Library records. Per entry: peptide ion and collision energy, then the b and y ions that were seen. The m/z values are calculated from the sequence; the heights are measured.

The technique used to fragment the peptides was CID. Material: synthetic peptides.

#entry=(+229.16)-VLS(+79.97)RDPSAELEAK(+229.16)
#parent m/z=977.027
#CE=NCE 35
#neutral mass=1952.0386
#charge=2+
#Mass	Int.	assignment
329.24	2.0	b1
376.28	90.0	y1
442.32	2.0	b2
447.31	13.0	y2
488.78	2.0	y7 2+
489.25	3.0	b6 2+
532.77	2.0	b7 2+
576.36	5.0	y3
594.82	1.0	y9 2+
632.81	1.0	b9 2+
689.44	19.0	y4
753.87	1.0	b11 2+
756.37	1.0	y11 2+
765.42	6.0	b4
789.39	100.0	b12 2+
812.91	4.0	y12 2+
818.48	10.0	y5
880.45	28.0	b5
889.52	8.0	y6
1073.60	70.0	y8
1188.63	6.0	y9
1264.61	3.0	b9
1344.73	7.0	y10
1377.70	1.0	b10
1506.74	3.0	b11
1577.78	2.0	b12

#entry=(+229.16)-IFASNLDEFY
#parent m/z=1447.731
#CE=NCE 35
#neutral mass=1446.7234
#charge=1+
#Mass	Int.	assignment
490.32	12.0	b2
561.36	15.0	b3
648.39	11.0	b4
762.43	28.0	b5
875.52	24.0	b6
990.55	100.0	b7
1105.48	2.0	y9
1119.59	77.0	b8
1266.66	63.0	b9

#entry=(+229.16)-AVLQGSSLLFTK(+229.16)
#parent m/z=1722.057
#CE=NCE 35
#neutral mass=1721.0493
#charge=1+
#Mass	Int.	assignment
477.32	1.0	y2
513.36	6.0	b3
624.39	19.0	y3
641.42	14.0	b4
698.44	9.0	b5
737.48	20.0	y4
785.47	15.0	b6
850.56	10.0	y5
872.50	30.0	b7
937.59	13.0	y6
985.59	46.0	b8
1024.62	9.0	y7
1081.65	33.0	y8
1098.67	100.0	b9
1209.70	17.0	y9
1245.74	65.0	b10
1322.79	29.0	y10
1346.79	34.0	b11
1421.86	20.0	y11

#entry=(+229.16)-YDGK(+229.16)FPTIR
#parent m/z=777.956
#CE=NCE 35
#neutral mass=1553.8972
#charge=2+
#Mass	Int.	assignment
288.20	1.0	y2
393.23	5.0	b1
461.77	1.0	b4 2+
486.30	6.0	y4
508.26	48.0	b2
524.33	100.0	y7 2+
535.31	7.0	b5 2+
581.84	6.0	y8 2+
633.37	6.0	y5
634.36	11.0	b7 2+
690.90	15.0	b8 2+
922.54	9.0	b4
990.63	1.0	y6
1047.65	59.0	y7
1069.61	8.0	b5
1162.68	10.0	y8
1267.71	2.0	b7
1380.79	11.0	b8

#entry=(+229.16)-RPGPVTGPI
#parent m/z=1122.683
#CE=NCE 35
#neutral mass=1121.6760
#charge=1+
#Mass	Int.	assignment
386.27	24.0	b1
387.22	6.0	y4
483.32	1.0	b2
540.35	4.0	b3
583.34	10.0	y6
637.40	1.0	b4
640.37	2.0	y7
736.47	6.0	b5
737.42	100.0	y8
837.51	10.0	b6
894.54	16.0	b7
991.59	12.0	b8

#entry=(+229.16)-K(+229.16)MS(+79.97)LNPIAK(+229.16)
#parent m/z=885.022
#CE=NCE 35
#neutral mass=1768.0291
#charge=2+
#Mass	Int.	assignment
329.23	2.0	y4 2+
376.28	48.0	y1
386.25	4.0	y5 2+
447.31	27.0	y2
556.80	6.0	b5 2+
560.40	4.0	y3
587.43	20.0	b1
591.81	2.0	y8 2+
605.33	2.0	b6 2+
657.45	100.0	y4
661.87	6.0	b7 2+
697.39	34.0	b8 2+
718.47	16.0	b2
771.49	47.0	y5
998.55	3.0	b4
1051.58	9.0	y7
1112.59	46.0	b5
1182.62	8.0	y8
1322.73	12.0	b7
1393.77	17.0	b8

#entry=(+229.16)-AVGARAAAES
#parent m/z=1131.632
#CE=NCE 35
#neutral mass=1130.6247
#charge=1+
#Mass	Int.	assignment
400.28	5.0	b2
457.30	6.0	b3
528.33	7.0	b4
684.44	11.0	b5
732.36	2.0	y8
755.47	4.0	b6
826.51	2.0	b7
831.43	3.0	y9
897.55	14.0	b8
1026.59	100.0	b9

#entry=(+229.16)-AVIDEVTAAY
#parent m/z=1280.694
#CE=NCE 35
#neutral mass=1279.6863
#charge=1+
#Mass	Int.	assignment
400.28	16.0	b2
513.36	18.0	b3
628.39	100.0	b4
757.43	74.0	b5
856.50	78.0	b6
957.55	42.0	b7
1028.58	46.0	b8
1099.62	66.0	b9

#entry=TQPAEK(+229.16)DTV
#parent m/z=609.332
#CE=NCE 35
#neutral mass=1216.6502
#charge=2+
#Mass	Int.	assignment
230.11	8.0	b2
334.16	2.0	y3
398.20	1.0	b4
442.76	2.0	b6 2+
494.78	100.0	y7 2+
500.27	4.0	b7 2+
527.25	2.0	b5
550.79	7.0	b8 2+
558.81	3.0	y8 2+
691.42	2.0	y4
820.46	2.0	y5
891.50	1.0	y6
988.55	31.0	y7

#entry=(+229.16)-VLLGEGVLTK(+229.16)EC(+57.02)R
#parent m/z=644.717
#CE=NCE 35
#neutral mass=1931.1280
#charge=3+
#Mass	Int.	assignment
329.24	13.0	b1
335.15	2.0	y2
411.23	2.0	y4 2+
442.32	17.0	b2
461.75	2.0	y5 2+
518.29	3.0	y6 2+
555.41	17.0	b3
567.83	2.0	y7 2+
596.34	100.0	y8 2+
612.43	11.0	b4
660.86	7.0	y9 2+
689.37	26.0	y10 2+
734.98	3.0	b10 2+
741.47	15.0	b5
745.91	26.0	y11 2+
798.49	14.0	b6
799.50	6.0	b11 2+
802.46	57.0	y12 2+
821.45	2.0	y4
879.52	11.0	b12 2+
897.56	12.0	b7
922.50	5.0	y5
1010.64	4.0	b8
1035.58	4.0	y6
1134.65	1.0	y7
1191.67	2.0	y8
1377.74	2.0	y10

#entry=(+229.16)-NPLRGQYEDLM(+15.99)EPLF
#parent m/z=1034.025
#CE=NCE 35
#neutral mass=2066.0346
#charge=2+
#Mass	Int.	assignment
344.21	7.4	b1
376.22	14.8	y3
505.27	3.7	y4
594.32	7.4	b8 2+
652.30	74.1	y5
708.38	22.2	b10 2+
710.45	7.4	b4
765.39	11.1	y6
781.90	25.9	b11 2+
846.42	100.0	b12 2+
894.94	22.2	b13 2+
895.53	25.9	b6
951.49	74.1	b14 2+
1058.59	7.4	b7
1187.64	18.5	b8
1302.66	59.3	b9
1415.75	14.8	b10
1562.78	11.1	b11
1691.83	22.2	b12
1723.84	7.4	y14